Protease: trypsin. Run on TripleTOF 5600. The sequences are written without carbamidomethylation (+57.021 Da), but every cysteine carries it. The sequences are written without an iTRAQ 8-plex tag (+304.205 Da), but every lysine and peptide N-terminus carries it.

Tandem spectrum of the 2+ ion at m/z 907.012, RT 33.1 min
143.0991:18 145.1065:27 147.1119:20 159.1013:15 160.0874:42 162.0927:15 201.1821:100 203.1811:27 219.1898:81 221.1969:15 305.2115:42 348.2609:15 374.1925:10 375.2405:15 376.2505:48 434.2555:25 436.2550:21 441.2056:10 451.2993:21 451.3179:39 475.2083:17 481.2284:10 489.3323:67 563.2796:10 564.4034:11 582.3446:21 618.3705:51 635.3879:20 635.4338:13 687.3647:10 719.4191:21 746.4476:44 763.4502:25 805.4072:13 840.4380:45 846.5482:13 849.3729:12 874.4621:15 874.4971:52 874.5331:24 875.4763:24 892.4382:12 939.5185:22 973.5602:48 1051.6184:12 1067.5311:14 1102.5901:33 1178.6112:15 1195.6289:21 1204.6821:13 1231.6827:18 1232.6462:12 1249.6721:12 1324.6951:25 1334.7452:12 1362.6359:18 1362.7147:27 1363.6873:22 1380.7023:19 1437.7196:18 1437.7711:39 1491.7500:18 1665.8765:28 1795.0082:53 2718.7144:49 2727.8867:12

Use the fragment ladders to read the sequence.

Precursor m/z = 907.012, charge = 2+, neutral mass = 1812.009 Da.

The y-ion series, read from the C-terminus, with a start of 19.018 (water plus a proton):
y1 451.3179: +432.3001 = K(+304.21)
y 840.4380: +389.1201 = an open gap
y 939.5185: +99.0805 = V
y 1195.6289: +256.1104 = a gap consistent with Q + Q
y 1437.7711: +242.1422 = a mass that would fit E + L/I
From the end of the y ladder to the whole peptide (MH+): 375.25 = A with the terminal +304.21

b series, N-terminal residue first, counted from a proton (1.007):
b1 376.2505: +375.2432 = A with the terminal +304.21
b2 489.3323: +113.0818 = L/I
b3 618.3705: +129.0382 = E
b4 746.4476: +128.0771 = Q
b5 874.4971: +128.0495 = Q
b6 973.5602: +99.0631 = V
b7 1102.5901: +129.0299 = E
From the last b ion to the whole peptide (MH+, less water): 692.42 = an open gap

Given the precursor mass, the b ion at 1102.5901 and the y ion at 451.3179 break bonds that are 260.12 apart: a mass that would fit L/I + M(+15.99), or P + Y

These singly charged ions give only part of the sequence: ALEQQVE[260.12]K. L is written for L/I.

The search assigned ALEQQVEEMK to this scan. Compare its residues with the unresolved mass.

Gap 260.12 -> EM (260.083)
Calculated mass 1811.991 Da; observed 1812.009 Da.

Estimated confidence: good
Ion assignments:
451.3179 → y1 +K
840.4380 → y4 +EEM
939.5185 → y5 +V
1195.6289 → y7 +QQ
1324.6951 → y8 +E
1437.7711 → y9 +L
376.2505 → b1 +A
489.3323 → b2 +L
618.3705 → b3 +E
746.4476 → b4 +Q
874.4971 → b5 +Q
973.5602 → b6 +V
1102.5901 → b7 +E
1362.7147 → b9 +EM
1178.6112 → y7-NH3
348.2609 → a1
305.2115 → tag ion